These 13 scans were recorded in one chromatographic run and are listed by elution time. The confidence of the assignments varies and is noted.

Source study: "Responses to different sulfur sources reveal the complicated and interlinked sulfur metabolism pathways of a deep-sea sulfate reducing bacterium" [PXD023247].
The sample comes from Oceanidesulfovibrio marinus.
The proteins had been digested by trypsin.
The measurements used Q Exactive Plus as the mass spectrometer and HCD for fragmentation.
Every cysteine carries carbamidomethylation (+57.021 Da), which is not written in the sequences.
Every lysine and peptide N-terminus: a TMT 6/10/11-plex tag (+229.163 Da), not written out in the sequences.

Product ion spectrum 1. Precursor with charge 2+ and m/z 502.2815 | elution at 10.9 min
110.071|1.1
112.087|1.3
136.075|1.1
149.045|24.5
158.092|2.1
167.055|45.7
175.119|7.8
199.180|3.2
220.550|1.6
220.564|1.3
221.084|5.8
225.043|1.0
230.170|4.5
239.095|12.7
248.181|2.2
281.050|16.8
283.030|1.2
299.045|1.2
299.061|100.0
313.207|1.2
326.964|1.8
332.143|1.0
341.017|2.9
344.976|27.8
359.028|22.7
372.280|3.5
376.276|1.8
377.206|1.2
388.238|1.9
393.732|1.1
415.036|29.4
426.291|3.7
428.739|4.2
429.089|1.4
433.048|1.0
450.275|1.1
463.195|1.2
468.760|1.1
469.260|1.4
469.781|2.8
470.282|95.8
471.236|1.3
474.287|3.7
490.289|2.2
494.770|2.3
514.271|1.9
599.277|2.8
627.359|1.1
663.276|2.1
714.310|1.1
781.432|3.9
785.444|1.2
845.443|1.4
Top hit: no reliable match

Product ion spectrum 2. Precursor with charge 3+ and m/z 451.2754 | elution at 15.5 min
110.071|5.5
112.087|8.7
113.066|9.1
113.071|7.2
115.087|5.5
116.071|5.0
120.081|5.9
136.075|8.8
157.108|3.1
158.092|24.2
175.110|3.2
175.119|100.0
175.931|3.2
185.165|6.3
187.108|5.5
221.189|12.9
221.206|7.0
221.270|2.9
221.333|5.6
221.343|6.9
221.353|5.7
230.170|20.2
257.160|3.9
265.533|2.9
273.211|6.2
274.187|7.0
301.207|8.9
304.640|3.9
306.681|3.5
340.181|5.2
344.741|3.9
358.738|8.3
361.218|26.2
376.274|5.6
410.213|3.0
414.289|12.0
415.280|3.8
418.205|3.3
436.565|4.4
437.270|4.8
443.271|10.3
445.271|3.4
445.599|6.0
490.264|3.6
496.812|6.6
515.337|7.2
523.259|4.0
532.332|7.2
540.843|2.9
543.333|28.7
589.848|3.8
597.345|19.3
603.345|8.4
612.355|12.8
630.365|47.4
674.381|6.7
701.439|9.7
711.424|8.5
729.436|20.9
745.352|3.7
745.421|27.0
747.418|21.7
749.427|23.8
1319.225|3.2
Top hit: KEIYANR
Chance of being right: 0.60
Other candidates: other, probability 0.40
Explained peaks:
* 112.087 = imm(R-NH3)
* 136.075 = imm(Y)
* 157.108 = y1-H2O
* 158.092 = y1-NH3
* 175.119 = y1
* 230.170 = whole tag
* 358.738 = b2 2+
* 415.280 = b3 2+
* 445.271 = p-H2O 3+
* 445.599 = p-NH3 3+
* 496.812 = b4 2+
* 523.259 = y4
* 532.332 = b5 2+

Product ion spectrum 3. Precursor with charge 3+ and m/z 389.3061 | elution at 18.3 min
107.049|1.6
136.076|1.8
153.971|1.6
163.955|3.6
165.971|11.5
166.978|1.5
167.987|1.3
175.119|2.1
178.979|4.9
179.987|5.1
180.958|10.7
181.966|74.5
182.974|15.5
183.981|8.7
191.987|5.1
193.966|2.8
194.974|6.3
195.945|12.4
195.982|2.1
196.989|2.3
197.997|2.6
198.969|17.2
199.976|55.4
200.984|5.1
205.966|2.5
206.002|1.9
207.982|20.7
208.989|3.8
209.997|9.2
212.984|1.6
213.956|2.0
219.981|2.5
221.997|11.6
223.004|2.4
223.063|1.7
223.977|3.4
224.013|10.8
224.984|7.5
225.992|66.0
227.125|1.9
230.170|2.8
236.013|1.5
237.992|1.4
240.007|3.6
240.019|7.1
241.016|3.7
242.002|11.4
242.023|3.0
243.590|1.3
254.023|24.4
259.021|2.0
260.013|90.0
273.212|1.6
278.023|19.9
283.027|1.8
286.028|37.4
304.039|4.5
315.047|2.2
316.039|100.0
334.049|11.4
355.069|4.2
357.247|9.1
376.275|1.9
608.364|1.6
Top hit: unassigned

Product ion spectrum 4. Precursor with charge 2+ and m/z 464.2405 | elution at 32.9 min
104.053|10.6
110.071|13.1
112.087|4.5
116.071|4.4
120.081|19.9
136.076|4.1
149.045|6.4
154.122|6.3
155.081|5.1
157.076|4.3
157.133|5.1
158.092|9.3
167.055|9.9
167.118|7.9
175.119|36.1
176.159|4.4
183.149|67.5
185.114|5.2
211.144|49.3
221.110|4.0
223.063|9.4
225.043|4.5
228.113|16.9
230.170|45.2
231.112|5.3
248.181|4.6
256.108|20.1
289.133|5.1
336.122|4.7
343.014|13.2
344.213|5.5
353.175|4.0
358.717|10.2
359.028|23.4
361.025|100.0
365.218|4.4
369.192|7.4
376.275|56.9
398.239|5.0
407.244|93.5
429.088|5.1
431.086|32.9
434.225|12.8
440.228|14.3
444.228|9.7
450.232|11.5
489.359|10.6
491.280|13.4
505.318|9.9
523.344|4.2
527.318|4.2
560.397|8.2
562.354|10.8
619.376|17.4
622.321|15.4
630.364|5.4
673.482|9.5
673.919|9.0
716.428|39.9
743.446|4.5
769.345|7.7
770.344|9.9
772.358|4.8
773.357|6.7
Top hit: no reliable match

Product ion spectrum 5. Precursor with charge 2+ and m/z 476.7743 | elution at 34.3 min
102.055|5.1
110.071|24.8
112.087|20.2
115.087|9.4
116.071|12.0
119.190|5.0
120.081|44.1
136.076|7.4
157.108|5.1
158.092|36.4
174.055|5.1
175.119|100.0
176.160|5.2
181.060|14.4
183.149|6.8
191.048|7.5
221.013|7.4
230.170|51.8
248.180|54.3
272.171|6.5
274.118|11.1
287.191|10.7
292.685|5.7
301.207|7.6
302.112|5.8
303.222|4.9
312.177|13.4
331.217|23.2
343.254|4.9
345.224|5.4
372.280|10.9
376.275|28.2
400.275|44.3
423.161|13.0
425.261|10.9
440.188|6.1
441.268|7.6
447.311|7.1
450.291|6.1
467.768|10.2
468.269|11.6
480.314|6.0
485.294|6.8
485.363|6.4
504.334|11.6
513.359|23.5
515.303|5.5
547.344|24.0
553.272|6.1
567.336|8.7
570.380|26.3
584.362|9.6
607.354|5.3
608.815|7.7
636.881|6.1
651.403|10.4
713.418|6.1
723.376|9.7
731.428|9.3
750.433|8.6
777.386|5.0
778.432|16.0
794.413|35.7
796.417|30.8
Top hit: no confident match

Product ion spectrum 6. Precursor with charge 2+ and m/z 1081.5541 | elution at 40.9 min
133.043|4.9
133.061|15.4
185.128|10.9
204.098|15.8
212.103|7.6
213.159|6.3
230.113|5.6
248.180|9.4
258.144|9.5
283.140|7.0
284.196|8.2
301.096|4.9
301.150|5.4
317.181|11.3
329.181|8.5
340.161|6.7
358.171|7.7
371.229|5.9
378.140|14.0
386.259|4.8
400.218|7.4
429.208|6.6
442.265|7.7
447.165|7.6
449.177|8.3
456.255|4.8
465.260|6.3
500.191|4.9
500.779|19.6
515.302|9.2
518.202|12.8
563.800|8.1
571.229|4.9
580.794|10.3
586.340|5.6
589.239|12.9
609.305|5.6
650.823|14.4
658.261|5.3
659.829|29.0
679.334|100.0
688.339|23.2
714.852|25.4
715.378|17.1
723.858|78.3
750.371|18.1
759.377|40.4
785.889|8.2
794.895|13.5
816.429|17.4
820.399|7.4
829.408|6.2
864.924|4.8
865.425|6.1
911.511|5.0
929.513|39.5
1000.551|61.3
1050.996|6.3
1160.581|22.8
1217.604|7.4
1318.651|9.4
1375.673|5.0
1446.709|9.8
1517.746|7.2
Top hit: unassigned

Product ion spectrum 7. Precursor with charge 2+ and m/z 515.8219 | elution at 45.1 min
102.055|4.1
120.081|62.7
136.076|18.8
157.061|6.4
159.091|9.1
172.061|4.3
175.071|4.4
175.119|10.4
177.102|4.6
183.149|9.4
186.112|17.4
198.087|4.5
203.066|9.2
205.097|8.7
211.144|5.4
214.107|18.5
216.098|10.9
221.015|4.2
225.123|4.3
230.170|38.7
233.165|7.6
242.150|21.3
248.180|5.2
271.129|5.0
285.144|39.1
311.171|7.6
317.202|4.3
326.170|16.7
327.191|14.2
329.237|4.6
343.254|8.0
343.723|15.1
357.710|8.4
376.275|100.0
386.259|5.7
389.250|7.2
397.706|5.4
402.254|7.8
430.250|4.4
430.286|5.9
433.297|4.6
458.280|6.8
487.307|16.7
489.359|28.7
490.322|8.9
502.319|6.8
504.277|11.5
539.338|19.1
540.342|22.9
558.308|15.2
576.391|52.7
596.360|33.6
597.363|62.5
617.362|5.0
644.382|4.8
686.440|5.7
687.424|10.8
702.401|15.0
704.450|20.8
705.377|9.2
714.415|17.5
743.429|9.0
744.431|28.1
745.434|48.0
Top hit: not identified

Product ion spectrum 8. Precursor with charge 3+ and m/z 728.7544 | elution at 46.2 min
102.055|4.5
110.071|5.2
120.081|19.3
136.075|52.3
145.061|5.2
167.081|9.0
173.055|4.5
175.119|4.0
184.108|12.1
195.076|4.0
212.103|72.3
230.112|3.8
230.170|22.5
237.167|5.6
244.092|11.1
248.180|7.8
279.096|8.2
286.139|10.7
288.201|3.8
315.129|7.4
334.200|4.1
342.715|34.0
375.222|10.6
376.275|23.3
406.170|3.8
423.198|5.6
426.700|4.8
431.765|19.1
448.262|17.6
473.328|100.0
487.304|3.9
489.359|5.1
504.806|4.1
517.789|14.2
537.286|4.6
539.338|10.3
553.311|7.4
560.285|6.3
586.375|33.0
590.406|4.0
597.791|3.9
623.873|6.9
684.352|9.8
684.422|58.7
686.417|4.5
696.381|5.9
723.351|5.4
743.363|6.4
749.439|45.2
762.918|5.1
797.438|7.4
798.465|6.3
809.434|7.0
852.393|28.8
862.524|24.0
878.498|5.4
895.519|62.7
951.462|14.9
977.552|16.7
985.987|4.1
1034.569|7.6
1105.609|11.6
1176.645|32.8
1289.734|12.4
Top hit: no reliable match

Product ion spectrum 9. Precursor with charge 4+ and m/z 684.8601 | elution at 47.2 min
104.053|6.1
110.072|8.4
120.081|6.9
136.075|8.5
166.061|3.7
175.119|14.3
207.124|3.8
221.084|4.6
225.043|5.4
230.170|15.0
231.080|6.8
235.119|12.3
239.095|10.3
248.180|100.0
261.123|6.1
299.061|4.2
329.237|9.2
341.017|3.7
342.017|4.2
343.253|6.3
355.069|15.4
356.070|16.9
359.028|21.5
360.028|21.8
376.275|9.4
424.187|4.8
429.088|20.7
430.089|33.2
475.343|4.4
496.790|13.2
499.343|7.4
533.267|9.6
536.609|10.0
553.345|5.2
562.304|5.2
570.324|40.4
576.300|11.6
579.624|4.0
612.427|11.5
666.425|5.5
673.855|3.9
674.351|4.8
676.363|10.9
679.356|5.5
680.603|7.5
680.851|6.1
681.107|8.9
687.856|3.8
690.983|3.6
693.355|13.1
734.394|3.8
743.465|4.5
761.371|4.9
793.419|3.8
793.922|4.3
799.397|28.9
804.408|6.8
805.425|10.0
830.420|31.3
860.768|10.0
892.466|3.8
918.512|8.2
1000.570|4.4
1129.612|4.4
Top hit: unidentified

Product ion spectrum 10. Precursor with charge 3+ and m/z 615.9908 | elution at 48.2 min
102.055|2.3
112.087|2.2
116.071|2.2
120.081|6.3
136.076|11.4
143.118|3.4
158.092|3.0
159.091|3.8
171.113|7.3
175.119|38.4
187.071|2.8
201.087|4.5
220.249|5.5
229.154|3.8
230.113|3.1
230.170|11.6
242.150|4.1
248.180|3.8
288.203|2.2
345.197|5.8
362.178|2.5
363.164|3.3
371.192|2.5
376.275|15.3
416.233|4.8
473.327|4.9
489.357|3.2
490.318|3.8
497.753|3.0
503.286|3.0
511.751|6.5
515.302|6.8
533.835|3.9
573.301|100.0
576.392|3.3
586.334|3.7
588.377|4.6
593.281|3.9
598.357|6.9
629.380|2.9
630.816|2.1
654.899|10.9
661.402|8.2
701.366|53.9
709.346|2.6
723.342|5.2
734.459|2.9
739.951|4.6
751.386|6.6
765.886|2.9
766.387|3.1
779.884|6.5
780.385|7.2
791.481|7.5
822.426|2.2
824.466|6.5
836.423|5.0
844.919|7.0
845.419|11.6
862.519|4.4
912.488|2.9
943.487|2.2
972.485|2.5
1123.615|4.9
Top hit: none found

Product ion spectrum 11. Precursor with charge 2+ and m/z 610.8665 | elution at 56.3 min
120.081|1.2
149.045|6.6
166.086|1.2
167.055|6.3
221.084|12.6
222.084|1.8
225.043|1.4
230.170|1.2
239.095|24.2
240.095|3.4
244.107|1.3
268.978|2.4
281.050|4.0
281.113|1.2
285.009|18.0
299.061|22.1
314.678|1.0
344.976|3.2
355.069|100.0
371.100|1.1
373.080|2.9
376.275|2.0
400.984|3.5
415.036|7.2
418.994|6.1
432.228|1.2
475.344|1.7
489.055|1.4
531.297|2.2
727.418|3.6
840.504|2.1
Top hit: none found

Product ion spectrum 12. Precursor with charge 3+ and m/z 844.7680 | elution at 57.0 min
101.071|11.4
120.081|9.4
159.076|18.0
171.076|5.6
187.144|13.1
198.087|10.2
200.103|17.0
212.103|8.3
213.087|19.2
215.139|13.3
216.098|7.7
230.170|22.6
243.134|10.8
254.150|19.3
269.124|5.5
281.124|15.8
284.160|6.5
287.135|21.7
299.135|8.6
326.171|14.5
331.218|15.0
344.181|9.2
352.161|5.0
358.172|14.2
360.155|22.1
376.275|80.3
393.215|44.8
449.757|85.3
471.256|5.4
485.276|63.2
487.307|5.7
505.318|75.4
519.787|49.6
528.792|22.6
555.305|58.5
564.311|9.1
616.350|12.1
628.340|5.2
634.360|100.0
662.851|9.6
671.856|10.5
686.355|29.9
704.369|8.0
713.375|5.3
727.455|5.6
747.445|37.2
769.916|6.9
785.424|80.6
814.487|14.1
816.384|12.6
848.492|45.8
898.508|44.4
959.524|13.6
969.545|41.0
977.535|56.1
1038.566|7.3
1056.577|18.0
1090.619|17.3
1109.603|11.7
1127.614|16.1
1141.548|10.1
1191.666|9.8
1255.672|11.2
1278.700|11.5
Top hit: VLGDISPFDAFPDIPGDDTVGR
Chance of being right: 0.60
Other candidates: other, probability 0.40
Explained peaks:
* 120.081 = imm(F)
* 230.170 = whole tag
* 727.455 = b5
* 814.487 = b6
* 816.384 = y8
* 1141.548 = y11
Probably mixed in: TPEEVIASAQSTIETLEEK [z=3] - y1 376.275, y2 505.318, y3 634.360, b4 686.355, y4 747.445, b5 785.424, y5 848.492, b6 898.508, b7 969.545, y6 977.535, b8 1056.577, y7 1090.619, b9 1127.614, y8 1191.666, b10 1255.672, y9 1278.700

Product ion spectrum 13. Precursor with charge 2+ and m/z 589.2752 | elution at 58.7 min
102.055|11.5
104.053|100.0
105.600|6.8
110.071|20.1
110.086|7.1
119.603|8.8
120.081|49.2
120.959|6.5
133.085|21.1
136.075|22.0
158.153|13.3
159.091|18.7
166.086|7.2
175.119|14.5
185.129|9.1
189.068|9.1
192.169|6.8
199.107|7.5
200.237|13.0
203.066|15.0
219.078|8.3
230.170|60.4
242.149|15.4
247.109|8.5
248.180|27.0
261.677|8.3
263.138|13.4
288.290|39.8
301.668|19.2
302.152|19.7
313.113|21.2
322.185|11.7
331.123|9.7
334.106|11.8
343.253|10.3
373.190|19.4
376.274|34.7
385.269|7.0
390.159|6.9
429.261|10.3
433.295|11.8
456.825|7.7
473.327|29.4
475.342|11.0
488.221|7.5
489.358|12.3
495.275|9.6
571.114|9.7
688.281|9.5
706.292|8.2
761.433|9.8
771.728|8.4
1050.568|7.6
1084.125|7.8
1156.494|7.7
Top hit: unknown